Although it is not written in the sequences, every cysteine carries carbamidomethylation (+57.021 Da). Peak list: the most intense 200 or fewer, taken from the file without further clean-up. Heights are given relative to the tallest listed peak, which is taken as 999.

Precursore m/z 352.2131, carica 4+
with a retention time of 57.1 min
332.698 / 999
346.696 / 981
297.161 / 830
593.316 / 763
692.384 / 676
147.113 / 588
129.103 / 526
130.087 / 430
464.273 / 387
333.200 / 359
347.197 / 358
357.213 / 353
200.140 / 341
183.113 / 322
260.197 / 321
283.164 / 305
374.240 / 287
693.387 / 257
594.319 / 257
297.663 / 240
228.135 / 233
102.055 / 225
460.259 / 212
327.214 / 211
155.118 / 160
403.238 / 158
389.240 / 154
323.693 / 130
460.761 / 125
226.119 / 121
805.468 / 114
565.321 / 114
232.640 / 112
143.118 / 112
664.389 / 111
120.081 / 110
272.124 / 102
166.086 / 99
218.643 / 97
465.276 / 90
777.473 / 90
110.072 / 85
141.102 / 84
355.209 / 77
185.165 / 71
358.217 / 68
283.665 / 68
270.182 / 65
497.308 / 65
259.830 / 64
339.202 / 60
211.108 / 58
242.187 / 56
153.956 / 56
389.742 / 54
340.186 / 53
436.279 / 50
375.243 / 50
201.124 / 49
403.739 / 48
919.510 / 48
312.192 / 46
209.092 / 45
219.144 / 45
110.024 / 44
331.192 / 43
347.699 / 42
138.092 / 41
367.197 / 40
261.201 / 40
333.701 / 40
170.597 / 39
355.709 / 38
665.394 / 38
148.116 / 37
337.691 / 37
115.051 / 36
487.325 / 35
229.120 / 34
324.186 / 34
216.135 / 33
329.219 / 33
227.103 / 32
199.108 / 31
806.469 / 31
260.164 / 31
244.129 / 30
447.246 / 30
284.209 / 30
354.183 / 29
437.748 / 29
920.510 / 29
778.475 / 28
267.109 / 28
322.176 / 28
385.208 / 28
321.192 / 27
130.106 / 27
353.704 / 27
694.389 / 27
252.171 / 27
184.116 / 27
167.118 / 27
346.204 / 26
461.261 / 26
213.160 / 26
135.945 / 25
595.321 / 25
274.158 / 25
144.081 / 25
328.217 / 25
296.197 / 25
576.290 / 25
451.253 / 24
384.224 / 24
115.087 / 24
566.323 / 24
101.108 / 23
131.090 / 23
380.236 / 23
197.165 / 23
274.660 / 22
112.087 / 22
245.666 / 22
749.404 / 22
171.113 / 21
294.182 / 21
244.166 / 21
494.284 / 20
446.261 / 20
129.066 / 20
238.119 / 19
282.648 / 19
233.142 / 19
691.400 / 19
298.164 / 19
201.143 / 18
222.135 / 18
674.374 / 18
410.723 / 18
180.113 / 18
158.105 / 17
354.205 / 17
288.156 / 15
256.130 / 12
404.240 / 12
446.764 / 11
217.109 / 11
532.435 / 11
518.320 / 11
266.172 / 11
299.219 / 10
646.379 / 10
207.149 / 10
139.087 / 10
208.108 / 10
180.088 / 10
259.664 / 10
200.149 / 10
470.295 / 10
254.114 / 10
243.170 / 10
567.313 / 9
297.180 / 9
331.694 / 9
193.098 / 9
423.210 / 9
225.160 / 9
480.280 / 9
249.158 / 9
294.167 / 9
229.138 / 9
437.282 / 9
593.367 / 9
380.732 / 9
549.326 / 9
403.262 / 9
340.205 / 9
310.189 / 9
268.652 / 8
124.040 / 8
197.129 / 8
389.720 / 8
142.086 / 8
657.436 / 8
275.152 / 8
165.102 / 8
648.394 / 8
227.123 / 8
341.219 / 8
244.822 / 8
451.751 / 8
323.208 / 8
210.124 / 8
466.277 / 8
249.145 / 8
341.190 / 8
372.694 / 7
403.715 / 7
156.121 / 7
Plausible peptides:
  GIRHEVININLK (99%)
Modifications: none; Molecular formula: C62H108N20O17; Monoisotopic mass: 1404.8201 Da; Precursor error: +2.2 ppm; Bonds covered: 10 of 11; Neutral mass: 1404.823 Da; Residues the ladder does not order: G1-I2
Annotation: 101.11: immonium K; 102.06: immonium E; 110.07: immonium H; 112.09: immonium R-NH3; 129.10: y1-H2O+; 130.09: y1-NH3+; 130.11: y1-H2O+ iso1; 131.09: y1-NH3+ iso1; 143.12: a2+; 147.11: y1+; 148.12: y1+ iso1; 171.11: b2+; 185.17: int(VI-CO); 200.14: int(IN-CO); 201.12: int(EV-CO); 201.14: int(IN-CO) iso1; 211.11: int(EV-H2O); 213.16: int(VI); 228.14: int(IN); 229.12: int(EV); 229.14: int(IN) iso1; 232.64: b4++; 233.14: b4++ iso1; 242.19: y2-H2O+; 243.17: y2-NH3+; 244.17: y4++; 260.20: y2+; 261.20: y2+ iso1; 266.17: int(RH-CO); 267.11: int(HE); 288.16: b5-H2O++; 294.17: int(RH); 297.16: b5++; 297.66: b5++ iso1; 298.16: b5++ iso2; 299.22: a3+; 310.19: b3-NH3+; 327.21: b3+; 328.22: b3+ iso1; 337.69: b6-H2O++; 341.22: int(INI); 346.70: b6++; 347.20: b6++ iso1; 347.70: b6++ iso2; 357.21: y3-NH3+; 358.22: y3-NH3+ iso1; 374.24: y3+; 375.24: y3+ iso1; 403.24: b7++; 403.74: b7++ iso1; 404.24: b7++ iso2; 423.21: int(RHE); 436.28: a4+; 437.28: a4+ iso1; 446.26: b4-H2O+; 447.25: b4-NH3+; 451.25: b8-H2O++; 451.75: b8-H2O++ iso1; 460.26: b8++; 460.76: b8++ iso1; 461.26: b8++ iso2; 464.27: b4+; 465.28: b4+ iso1; 466.28: b4+ iso2; 470.30: y4-NH3+; 487.33: y4+; 565.32: a5+; 566.32: a5+ iso1; 576.29: b5-NH3+; 593.32: b5+; 594.32: b5+ iso1; 595.32: b5+ iso2; 664.39: a6+; 665.39: a6+ iso1; 674.37: b6-H2O+; 692.38: b6+; 693.39: b6+ iso1; 694.39: b6+ iso2; 777.47: a7+; 778.48: a7+ iso1; 805.47: b7+; 806.47: b7+ iso1; 919.51: b8+; 920.51: b8+ iso1

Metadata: Sample organism: Mus musculus. The digest was prepared with trypsin. Fragmentation by HCD.